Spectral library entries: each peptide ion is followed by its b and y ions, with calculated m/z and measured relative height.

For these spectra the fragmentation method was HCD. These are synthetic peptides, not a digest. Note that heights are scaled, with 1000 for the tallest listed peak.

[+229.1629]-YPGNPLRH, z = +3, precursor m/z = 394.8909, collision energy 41
156.077 / 200 y1
261.661 / 40 y4²⁺
312.178 / 90 y2
393.234 / 1000 b1
425.262 / 180 y3
490.286 / 90 b2
522.315 / 170 y4
547.308 / 230 b3
661.351 / 30 b4

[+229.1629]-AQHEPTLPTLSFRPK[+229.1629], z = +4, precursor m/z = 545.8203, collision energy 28
283.666 / 240 b3²⁺
348.187 / 670 b4²⁺
376.276 / 20 y1
392.243 / 50 y8³⁺
396.714 / 50 b5²⁺
429.266 / 90 b2
429.938 / 20 y9³⁺
432.269 / 10 y5²⁺
447.238 / 70 b6²⁺
473.328 / 20 y2
488.811 / 10 y6²⁺
495.971 / 370 y11³⁺
503.780 / 60 b7²⁺
539.335 / 30 y7²⁺
566.325 / 150 b3
587.861 / 650 y8²⁺
644.403 / 150 y9²⁺
694.927 / 110 y10²⁺
695.367 / 230 b4
743.453 / 1000 y11²⁺
807.974 / 30 y12²⁺
1174.715 / 20 y8

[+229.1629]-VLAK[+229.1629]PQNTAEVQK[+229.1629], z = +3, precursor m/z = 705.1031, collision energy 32
329.239 / 420 b1
376.276 / 460 y1
435.812 / 1000 b4²⁺
442.323 / 270 b2
504.334 / 470 y2
513.360 / 200 b3
548.368 / 270 b6²⁺
603.403 / 420 y3
605.390 / 400 b7²⁺
622.346 / 100 y9²⁺
655.913 / 370 b8²⁺
691.432 / 350 b9²⁺
732.445 / 340 y4
755.953 / 760 b10²⁺
800.975 / 190 y10²⁺
803.482 / 340 y5
805.488 / 380 b11²⁺
836.493 / 320 y11²⁺
869.517 / 220 b12²⁺
893.035 / 770 y12²⁺
904.530 / 220 y6
1018.573 / 190 y7
1146.632 / 40 y8
1243.684 / 790 y9

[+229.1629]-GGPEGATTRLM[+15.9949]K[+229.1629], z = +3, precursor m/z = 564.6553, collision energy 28
287.192 / 356 b1
318.701 / 51 y3²⁺
344.213 / 475 b2
376.276 / 780 y1
396.752 / 34 y4²⁺
441.266 / 34 b3
447.276 / 68 y5²⁺
523.311 / 390 y2
528.785 / 678 b9²⁺
561.829 / 407 y8²⁺
570.308 / 983 b4
585.327 / 119 b10²⁺
627.330 / 949 b5
658.845 / 85 b11²⁺
674.876 / 136 y10²⁺
698.367 / 1000 b6
703.387 / 119 y11²⁺
799.415 / 424 b7
900.462 / 186 b8

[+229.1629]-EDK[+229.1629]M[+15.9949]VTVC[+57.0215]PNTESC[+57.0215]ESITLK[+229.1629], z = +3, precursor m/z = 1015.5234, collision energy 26
376.276 / 500 y1
474.240 / 231 b2
489.360 / 192 y2
539.304 / 115 b5²⁺
589.828 / 154 b6²⁺
590.407 / 500 y3
639.362 / 423 b7²⁺
703.492 / 192 y4
719.378 / 1000 b8²⁺
790.524 / 308 y5
804.411 / 539 y12²⁺
824.926 / 192 b10²⁺
875.449 / 192 b11²⁺
884.426 / 346 y13²⁺
919.566 / 154 y6
939.971 / 461 b12²⁺
983.487 / 500 b13²⁺
984.484 / 423 y15²⁺
1079.597 / 154 y7
1128.023 / 154 b15²⁺
1166.629 / 269 y8
1277.718 / 154 b7
1295.671 / 154 y9
1437.748 / 115 b8
1607.815 / 192 y12

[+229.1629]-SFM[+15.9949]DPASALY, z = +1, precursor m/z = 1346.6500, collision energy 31
317.202 / 128 b1
464.271 / 231 b2
611.306 / 103 b3
621.324 / 103 y6
726.333 / 1000 b4
823.386 / 26 b5
894.423 / 128 b6
981.455 / 154 b7
1052.492 / 231 b8
1165.576 / 179 b9

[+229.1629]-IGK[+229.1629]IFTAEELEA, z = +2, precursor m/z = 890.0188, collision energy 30
219.098 / 20 y2
332.182 / 20 y3
343.254 / 50 b1
559.871 / 110 b6²⁺
595.389 / 100 b7²⁺
659.910 / 290 b8²⁺
724.432 / 1000 b9²⁺
757.534 / 20 b3
780.974 / 690 b10²⁺
845.495 / 750 b11²⁺
870.618 / 30 b4
1017.686 / 20 b5
1118.734 / 20 b6
1189.771 / 10 b7
1318.813 / 20 b8
1436.783 / 20 y11
1447.856 / 20 b9

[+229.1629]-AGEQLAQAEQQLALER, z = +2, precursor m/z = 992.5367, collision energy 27
175.119 / 1000 y1
301.207 / 590 b1
304.162 / 220 y2
358.229 / 120 b2
417.246 / 280 y3
487.271 / 780 b3
488.283 / 480 y4
601.367 / 170 y5
615.330 / 590 b4
728.414 / 680 b5
729.425 / 260 y6
749.405 / 130 y13²⁺
799.451 / 690 b6
857.484 / 520 y7
927.510 / 560 b7
986.527 / 270 y8
998.547 / 320 b8
1057.564 / 390 y9
1127.589 / 370 b9
1185.622 / 350 y10
1255.648 / 130 b10
1256.659 / 380 y11
1369.743 / 180 y12
1383.707 / 130 b11
1496.791 / 80 b12
1497.802 / 240 y13
1683.866 / 90 y15

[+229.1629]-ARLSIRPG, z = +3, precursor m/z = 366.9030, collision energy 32
173.092 / 950 y2
229.158 / 400 b2²⁺
265.158 / 20 y5²⁺
285.700 / 60 b3²⁺
301.207 / 240 b1
329.193 / 200 y3
329.216 / 190 b4²⁺
385.758 / 250 b5²⁺
399.751 / 60 y7²⁺
442.277 / 550 y4
529.309 / 1000 y5
642.393 / 310 y6
657.424 / 20 b4
770.509 / 40 b5

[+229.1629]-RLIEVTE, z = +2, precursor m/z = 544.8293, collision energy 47
148.060 / 470 y1
249.108 / 350 y2
348.177 / 30 y3
371.245 / 1000 b4²⁺
386.271 / 260 b1
420.779 / 60 b5²⁺
499.355 / 120 b2
612.439 / 100 b3
741.482 / 370 b4
840.550 / 20 b5

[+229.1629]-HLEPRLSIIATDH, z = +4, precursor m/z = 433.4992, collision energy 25
156.077 / 1000 y1
305.182 / 67 b3²⁺
367.229 / 133 b1
372.151 / 67 y3
443.188 / 333 y4
531.817 / 200 b7²⁺
556.273 / 67 y5
561.817 / 200 y10²⁺
588.359 / 467 b8²⁺
644.901 / 67 b9²⁺

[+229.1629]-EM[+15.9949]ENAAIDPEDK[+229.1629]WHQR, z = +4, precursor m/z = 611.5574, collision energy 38
175.119 / 40 y1
303.178 / 20 y2
359.213 / 60 b1
440.236 / 30 y3
442.237 / 140 y8³⁺
480.579 / 20 y9³⁺
492.290 / 200 y5²⁺
506.248 / 100 b2
549.804 / 80 y6²⁺
614.325 / 50 y7²⁺
626.316 / 20 y4
635.291 / 60 b3
662.852 / 1000 y8²⁺
720.365 / 160 y9²⁺
749.334 / 130 b4
776.907 / 110 y10²⁺
812.426 / 70 y11²⁺
820.371 / 90 b5
847.944 / 20 y12²⁺
891.408 / 70 b6